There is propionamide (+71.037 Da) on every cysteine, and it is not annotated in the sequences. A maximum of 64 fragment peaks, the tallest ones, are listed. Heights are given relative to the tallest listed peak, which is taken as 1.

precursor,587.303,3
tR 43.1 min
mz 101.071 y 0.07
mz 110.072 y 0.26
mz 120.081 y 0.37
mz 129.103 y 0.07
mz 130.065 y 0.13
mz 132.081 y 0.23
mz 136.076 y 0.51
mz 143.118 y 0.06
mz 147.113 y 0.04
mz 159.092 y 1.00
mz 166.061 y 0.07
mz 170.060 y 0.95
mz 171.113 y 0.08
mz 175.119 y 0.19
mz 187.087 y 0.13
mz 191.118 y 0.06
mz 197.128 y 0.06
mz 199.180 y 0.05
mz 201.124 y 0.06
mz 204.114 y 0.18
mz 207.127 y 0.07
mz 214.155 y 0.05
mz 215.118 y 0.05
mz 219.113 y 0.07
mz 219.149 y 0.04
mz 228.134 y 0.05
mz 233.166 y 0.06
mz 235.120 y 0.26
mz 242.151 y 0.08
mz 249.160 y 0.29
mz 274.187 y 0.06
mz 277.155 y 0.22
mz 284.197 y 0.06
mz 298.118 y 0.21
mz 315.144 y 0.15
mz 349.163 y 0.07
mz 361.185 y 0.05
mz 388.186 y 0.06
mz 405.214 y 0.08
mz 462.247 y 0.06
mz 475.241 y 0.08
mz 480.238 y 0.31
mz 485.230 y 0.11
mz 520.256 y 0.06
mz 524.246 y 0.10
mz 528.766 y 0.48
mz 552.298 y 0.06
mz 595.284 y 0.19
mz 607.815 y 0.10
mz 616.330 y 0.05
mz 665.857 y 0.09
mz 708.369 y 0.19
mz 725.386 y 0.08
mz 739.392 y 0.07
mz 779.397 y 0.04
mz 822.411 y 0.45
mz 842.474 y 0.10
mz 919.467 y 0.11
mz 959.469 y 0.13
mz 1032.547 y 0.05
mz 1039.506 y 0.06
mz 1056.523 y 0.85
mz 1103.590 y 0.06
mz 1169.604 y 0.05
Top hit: WQLYIPHNLAYGER
Match confidence: 99%
Elemental formula: C83H118N22O21; Monoisotopic mass: 1758.8842 Da; Share of listed intensity explained: 61%; Bonds covered: 10 of 13; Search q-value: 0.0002; Neutral mass: 1758.887 Da; Order not fixed by the main ion series: W1-Q2, L3-Y4, G12-E13
Marked peaks:
159.092 immonium W
1056.523 y9
136.076 immonium Y
528.766 y9 2+
822.411 y7
480.238 y8 2+
249.160 internal LY-CO
235.120 internal PH
110.072 immonium H
277.155 internal LY
298.118 b2-NH3
175.119 y1
708.369 y6
595.284 y5
315.144 b2
959.469 y8
524.246 y4
405.214 internal QLY
242.151 internal QL
101.071 immonium Q
349.163 internal PHN
462.247 internal IPHN
520.256 y9-NH3 2+
1169.604 y10
214.155 internal QL-CO
228.134 internal NL
361.185 y3

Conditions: Protein cleavage by trypsin. What were the spectra measured on? Q Exactive.